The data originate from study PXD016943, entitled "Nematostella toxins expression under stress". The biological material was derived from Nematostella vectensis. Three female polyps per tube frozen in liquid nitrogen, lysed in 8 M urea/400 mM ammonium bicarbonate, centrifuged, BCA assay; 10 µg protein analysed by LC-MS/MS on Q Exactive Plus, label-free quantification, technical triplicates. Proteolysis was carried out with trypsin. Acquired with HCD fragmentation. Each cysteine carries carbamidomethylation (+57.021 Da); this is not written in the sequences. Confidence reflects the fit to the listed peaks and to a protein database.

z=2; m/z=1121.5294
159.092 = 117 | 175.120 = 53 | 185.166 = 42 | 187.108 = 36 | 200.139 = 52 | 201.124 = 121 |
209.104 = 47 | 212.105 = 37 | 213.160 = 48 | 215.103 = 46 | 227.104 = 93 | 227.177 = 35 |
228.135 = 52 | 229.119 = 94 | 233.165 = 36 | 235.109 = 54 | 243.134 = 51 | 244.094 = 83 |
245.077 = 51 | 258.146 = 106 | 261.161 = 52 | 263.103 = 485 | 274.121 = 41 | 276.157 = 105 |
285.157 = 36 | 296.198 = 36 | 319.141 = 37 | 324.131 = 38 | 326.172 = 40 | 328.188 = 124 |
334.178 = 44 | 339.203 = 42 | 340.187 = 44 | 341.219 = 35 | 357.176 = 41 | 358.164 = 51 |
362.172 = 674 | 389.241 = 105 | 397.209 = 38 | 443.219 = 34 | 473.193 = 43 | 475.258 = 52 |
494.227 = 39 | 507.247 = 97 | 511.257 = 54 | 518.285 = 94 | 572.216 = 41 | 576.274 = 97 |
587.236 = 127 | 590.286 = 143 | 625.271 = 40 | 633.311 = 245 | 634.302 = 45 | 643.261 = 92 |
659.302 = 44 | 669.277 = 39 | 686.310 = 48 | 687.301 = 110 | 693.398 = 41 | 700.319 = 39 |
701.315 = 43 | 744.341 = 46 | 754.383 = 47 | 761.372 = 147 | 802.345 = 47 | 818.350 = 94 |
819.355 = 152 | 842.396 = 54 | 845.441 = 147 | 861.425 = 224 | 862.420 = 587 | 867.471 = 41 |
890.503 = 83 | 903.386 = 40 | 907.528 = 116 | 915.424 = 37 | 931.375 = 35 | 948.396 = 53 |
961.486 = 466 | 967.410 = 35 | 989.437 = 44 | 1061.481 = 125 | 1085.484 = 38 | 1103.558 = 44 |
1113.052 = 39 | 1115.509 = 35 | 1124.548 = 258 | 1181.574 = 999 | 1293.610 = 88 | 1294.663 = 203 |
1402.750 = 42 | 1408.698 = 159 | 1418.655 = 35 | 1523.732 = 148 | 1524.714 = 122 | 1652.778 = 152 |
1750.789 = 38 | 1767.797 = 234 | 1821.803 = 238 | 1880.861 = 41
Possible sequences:
  FDVLDEDNLGYVTQDELEK	firm
Modifications: none
Chemical formula: C98H148N22O38
Precursor error: +5.2 ppm
Share of listed intensity explained: 65%
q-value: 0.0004
Precursor neutral mass: 2241.044 Da
Termini: one end was not made by the enzyme
Peak labels:
* 185.166 = internal VL-CO
* 187.108 = internal DV-CO
* 200.139 = internal NL-CO
* 201.124 = internal VT
* 213.160 = internal VL
* 215.103 = internal DV
* 228.135 = internal NL
* 229.119 = internal LD
* 235.109 = a(2)+
* 243.134 = internal EL
* 244.094 = internal QD
* 245.077 = internal DE
* 258.146 = y(2)-H2O+
* 263.103 = b(2)+
* 276.157 = y(2)+
* 285.157 = internal NLG
* 328.188 = internal DVL
* 334.178 = a(3)+
* 358.164 = internal LDE
* 362.172 = b(3)+
* 389.241 = y(3)+
* 443.219 = internal DVLD
* 473.193 = internal LDED
* 475.258 = b(4)+
* 518.285 = y(4)+
* 590.286 = b(5)+
* 633.311 = y(5)+
* 701.315 = b(6)-H2O+
* 744.341 = y(6)-NH3+
* 761.372 = y(6)+
* 862.420 = y(7)+
* 931.375 = b(8)-NH3+
* 948.396 = b(8)+
* 961.486 = y(8)+
* 1061.481 = b(9)+
* 1124.548 = y(9)+
* 1181.574 = y(10)+
* 1294.663 = y(11)+
* 1408.698 = y(12)+
* 1523.732 = y(13)+
* 1652.778 = y(14)+
* 1750.789 = y(15)-NH3+
* 1767.797 = y(15)+